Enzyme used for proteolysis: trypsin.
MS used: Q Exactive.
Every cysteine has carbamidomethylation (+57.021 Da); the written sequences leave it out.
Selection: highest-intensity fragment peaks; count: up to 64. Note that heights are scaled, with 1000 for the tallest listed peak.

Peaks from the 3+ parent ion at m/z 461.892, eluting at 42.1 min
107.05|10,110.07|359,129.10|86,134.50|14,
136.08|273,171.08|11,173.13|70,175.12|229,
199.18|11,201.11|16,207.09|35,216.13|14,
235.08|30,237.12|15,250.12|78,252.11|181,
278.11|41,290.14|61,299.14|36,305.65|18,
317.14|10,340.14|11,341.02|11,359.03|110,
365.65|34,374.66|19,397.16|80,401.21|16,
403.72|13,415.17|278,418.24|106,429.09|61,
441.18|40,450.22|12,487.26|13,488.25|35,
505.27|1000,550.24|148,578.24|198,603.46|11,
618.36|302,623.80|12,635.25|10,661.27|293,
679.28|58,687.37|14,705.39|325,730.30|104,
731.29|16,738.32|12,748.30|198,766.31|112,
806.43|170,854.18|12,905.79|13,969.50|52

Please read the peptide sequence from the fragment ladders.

The neutral mass of the precursor (m/z 461.892, 3+) is 1382.654 Da.

The y ladder begins at 19.018 (water plus a proton) and is read from the C-terminus:
y1 175.12: +156.10 = R
y2 290.14: +115.02 = D
y3 418.24: +128.10 = K
y4 505.27: +87.03 = S
y5 618.36: +113.09 = L/I
y6 705.39: +87.03 = S
y7 806.43: +101.04 = T
y8 969.50: +163.07 = Y
Spacing between the final y ion and MH+: 414.16 = a gap, not read here

b series read N-terminus first; origin at a proton (1.007):
b2 252.11: +251.10 = a gap that may be H + N (this step gives no order)
b3 415.17: +163.06 = Y
b4 578.24: +163.07 = Y
b5 679.28: +101.04 = T
b6 766.31: +87.03 = S

Result: <gap 251.10>YYTSLSKDR, incomplete where a mass is shown. Each L may be isoleucine.

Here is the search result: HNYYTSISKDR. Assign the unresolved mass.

251.10: HN, 251.102 by calculation
Its calculated mass is 1382.658 Da, and the precursor gives 1382.654.

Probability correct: 99%
Explained peaks:
110.07,immonium H
136.08,immonium Y
175.12,y1
201.11,y3-NH3++
216.13,internal SK
235.08,b2-NH3
250.12,internal NY-CO
252.11,b2
278.11,internal NY
290.14,y2
340.14,b5++
374.66,b6-H2O++
397.16,b3-H2O
401.21,y3-NH3
403.72,y7++
415.17,b3
418.24,y3
441.18,internal NYY
487.26,y4-H2O
488.25,y4-NH3
505.27,y4
550.24,a4
578.24,b4
618.36,y5
623.80,y10++
661.27,b5-H2O
679.28,b5
687.37,y6-H2O
705.39,y6
738.32,a6
748.30,b6-H2O
766.31,b6
806.43,y7
969.50,y8